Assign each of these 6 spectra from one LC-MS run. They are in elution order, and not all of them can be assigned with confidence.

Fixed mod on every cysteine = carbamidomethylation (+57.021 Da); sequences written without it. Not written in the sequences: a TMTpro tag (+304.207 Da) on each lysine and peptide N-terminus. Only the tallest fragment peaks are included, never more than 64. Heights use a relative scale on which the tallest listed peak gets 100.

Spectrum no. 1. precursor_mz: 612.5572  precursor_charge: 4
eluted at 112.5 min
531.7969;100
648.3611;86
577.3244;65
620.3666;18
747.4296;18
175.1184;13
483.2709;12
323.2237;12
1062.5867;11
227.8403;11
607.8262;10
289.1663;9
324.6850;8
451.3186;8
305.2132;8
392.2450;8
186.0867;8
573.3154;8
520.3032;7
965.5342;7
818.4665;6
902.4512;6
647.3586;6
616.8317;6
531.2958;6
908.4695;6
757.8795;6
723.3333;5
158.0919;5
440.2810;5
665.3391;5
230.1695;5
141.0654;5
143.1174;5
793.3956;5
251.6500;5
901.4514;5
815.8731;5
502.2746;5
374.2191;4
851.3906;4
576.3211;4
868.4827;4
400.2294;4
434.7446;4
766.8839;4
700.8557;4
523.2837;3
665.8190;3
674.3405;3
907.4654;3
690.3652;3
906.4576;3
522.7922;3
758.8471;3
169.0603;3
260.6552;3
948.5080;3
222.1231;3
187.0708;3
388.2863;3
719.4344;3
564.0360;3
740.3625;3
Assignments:
y1-NH3	158.0919
y1	175.1184
y3-NH3++	222.1231
intact tag	305.2132
b1	392.2450
b2	520.3032
a4	719.4344
b4	747.4296
First choice: SQNIVTDSSSLS(ph)AEAIRQ(deam)R
Probability correct: 40%
Observed mass: 2446.200 Da

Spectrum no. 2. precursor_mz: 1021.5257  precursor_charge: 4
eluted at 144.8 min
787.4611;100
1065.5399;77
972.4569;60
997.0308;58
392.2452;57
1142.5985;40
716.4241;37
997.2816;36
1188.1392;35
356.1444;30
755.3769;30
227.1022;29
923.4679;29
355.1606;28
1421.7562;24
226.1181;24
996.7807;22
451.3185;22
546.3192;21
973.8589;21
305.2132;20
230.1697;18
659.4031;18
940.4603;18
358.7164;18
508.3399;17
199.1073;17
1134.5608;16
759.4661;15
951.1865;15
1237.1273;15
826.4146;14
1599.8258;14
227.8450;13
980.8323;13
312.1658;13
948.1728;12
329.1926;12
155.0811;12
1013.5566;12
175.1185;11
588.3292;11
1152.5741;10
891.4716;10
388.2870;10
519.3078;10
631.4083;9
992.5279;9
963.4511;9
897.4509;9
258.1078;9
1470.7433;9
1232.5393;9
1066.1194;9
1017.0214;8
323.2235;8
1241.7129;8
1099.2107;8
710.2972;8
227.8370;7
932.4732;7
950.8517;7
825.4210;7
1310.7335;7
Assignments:
int PG	155.0811
y1	175.1185
int PE-CO	199.1073
int PQ	226.1181
int PE	227.1022
int QE	258.1078
intact tag	305.2132
y3-NH3	312.1658
y3	329.1926
int EPQ	355.1606
int PEE	356.1444
b1	392.2452
b3	546.3192
a4	631.4083
b4	659.4031
int PEEPQE	710.2972
b5	716.4241
y9	755.3769
a6	759.4661
b6	787.4611
y10	826.4146
y11	897.4509
y34++++	923.4679
b21+++	950.8517
b21+++ isotope	951.1865
y26+++	980.8323
precursor-H3PO4++++	996.7807
precursor-H3PO4++++ isotope	997.0308
precursor-H3PO4++++ 2nd isotope	997.2816
b8	1013.5566
precursor-NH3++++	1017.0214
y13	1065.5399
y29+++	1099.2107
y14-H3PO4	1134.5608
b9	1142.5985
y22-H3PO4++	1188.1392
y14	1232.5393
y22++	1237.1273
b19-H2O++	1310.7335
y26-H3PO4++	1421.7562
y26++	1470.7433
First choice: SPGLGAPEEPQEIPLKTERPDS(ph)PAAAPGSGGAPGR picked at isotope +1
Probability correct: 80%
Close rivals: SPGLGAPEEPQEIPLKT(ph)ERPDSPAAAPGSGGAPGR picked at isotope +1 [10%]
The doubt is over which residue is modified.
Observed mass: 4082.074 Da (M+1 peak)

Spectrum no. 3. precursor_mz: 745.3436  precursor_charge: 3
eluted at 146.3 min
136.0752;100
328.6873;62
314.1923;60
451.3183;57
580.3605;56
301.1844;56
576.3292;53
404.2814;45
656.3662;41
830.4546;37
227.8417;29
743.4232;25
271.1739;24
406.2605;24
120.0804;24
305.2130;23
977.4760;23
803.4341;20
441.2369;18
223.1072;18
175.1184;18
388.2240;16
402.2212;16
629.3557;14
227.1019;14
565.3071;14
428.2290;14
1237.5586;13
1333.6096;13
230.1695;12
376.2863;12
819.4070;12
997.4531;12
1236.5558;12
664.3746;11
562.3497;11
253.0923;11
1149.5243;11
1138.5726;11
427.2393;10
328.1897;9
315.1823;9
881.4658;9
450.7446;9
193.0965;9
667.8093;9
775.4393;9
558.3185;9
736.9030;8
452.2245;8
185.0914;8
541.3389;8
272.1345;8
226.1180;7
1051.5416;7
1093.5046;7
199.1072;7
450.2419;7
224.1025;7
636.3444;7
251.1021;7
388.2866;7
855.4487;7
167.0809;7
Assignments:
immonium F	120.0804
y1	175.1184
b2++	271.1739
y2-NH3	272.1345
intact tag	305.2130
b3++	328.6873
a1	376.2863
b4++	402.2212
b1	404.2814
b5++	450.7446
b2	541.3389
y5	636.3444
b3	656.3662
a4	775.4393
b4	803.4341
y8-H2O	819.4070
y10-H2O	977.4760
y12-H2O	1149.5243
y13-H3PO4	1236.5558
y13-H3PO4 isotope	1237.5586
y14-H3PO4	1333.6096
First choice: VHDFPS(ph)GN(deam)GTGGSFSLNR
Probability correct: 50%
Observed mass: 2233.009 Da

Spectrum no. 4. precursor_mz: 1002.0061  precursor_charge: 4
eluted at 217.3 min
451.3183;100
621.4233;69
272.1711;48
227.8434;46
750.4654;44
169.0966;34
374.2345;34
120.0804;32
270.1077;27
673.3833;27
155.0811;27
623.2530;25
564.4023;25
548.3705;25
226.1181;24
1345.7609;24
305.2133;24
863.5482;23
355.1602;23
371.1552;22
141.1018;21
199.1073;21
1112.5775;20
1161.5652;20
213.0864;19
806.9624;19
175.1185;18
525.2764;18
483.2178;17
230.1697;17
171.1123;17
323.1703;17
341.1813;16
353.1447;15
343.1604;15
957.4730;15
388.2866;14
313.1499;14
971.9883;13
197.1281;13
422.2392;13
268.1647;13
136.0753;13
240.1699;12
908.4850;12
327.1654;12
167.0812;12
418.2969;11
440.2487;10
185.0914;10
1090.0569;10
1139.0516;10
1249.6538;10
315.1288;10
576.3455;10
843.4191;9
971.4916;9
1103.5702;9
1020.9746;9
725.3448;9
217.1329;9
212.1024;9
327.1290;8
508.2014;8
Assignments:
int PAG	226.1181
int PGL	268.1647
intact tag	305.2133
int PSAG	313.1499
int GEQ	315.1288
int PQP	323.1703
int PAGE	355.1602
y1	451.3183
int PAGEQ	483.2178
y2	564.4023
y3	621.4233
y10++	673.3833
y4	750.4654
y13++	806.9624
b12++	843.4191
y5	863.5482
b14-H3PO4++	908.4850
b14++	957.4730
b9-H3PO4	1249.6538
y10	1345.7609
First choice: S(ph)PSAGILRT(ph)PIQVESS(ph)PQPGLPAGEQLEGLK
Probability correct: 40%
Close rivals: S(ph)PS(ph)AGILRTPIQVESS(ph)PQPGLPAGEQLEGLK [30%]; S(ph)PSAGILRT(ph)PIQVES(ph)SPQPGLPAGEQLEGLK [10%]; S(ph)PS(ph)AGILRTPIQVES(ph)SPQPGLPAGEQLEGLK [5%]
The doubt is over which residue is modified.
Observed mass: 4003.995 Da

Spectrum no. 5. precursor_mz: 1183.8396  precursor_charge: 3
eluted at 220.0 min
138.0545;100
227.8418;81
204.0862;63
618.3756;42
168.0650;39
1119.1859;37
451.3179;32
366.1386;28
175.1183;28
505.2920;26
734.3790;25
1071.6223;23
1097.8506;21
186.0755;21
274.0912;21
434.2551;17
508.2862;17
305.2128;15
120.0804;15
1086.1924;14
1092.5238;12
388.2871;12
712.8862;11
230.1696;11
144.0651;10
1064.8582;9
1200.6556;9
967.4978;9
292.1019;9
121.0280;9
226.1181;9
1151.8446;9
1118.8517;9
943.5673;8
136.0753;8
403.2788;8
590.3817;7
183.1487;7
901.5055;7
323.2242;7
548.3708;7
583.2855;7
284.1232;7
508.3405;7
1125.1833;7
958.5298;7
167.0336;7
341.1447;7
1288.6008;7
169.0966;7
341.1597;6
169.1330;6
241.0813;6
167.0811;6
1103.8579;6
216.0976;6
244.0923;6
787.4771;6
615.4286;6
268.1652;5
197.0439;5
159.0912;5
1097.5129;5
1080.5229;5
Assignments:
immonium Y	136.0753
immonium W	159.0912
y1	175.1183
int PEG	284.1232
intact tag	305.2128
int PQD	341.1447
int PWG	341.1597
b1	434.2551
b2	505.2920
y4	508.2862
int PWGLE	583.2855
a3	590.3817
b3	618.3756
y6	734.3790
b5	901.5055
b6	958.5298
b8	1200.6556
First choice: EALPWGLEPQDVQS(ph)S(ph)DEM(ox)RS(ph)PEGYLR
Probability correct: 75%
Observed mass: 3548.497 Da

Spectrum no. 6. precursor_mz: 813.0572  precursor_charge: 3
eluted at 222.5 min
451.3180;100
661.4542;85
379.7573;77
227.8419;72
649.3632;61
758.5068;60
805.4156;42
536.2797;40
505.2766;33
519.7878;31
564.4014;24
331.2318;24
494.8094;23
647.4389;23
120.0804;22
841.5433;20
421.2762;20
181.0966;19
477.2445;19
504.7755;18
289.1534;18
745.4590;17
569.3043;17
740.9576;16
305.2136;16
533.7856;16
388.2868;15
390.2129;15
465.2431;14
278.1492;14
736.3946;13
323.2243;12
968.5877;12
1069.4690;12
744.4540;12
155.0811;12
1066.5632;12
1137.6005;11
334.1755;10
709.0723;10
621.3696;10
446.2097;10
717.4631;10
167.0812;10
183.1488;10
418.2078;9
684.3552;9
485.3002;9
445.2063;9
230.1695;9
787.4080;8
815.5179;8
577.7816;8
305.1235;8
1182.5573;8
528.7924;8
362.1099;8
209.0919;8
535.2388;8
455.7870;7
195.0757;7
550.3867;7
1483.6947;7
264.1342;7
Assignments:
immonium F	120.0804
intact tag	305.2136
y3++	331.2318
y4++	379.7573
y5-H3PO4++	421.2762
y1	451.3180
b1	465.2431
y6-H3PO4++	494.8094
b2	536.2797
y2	564.4014
a3	621.3696
b3	649.3632
y3	661.4542
b4	736.3946
y4	758.5068
b5-H3PO4	805.4156
y5-H3PO4	841.5433
b7-H3PO4	1069.4690
b8-H3PO4	1182.5573
First choice: CALSS(ph)PS(ph)LAFT(ph)PPIK
Probability correct: 98%
Formula: C88[13C]14H170N19[15N]4O36P3S | Precursor error: +1.4 ppm | Observed mass: 2436.150 Da

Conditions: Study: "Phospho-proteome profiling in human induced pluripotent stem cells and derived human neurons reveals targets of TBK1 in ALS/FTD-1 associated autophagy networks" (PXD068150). Biological source: Homo sapiens. The sample: method: TMTpro 18-plex, Orbitrap HCD MS2. The proteins had been digested by trypsin. Precursor fragmentation: HCD.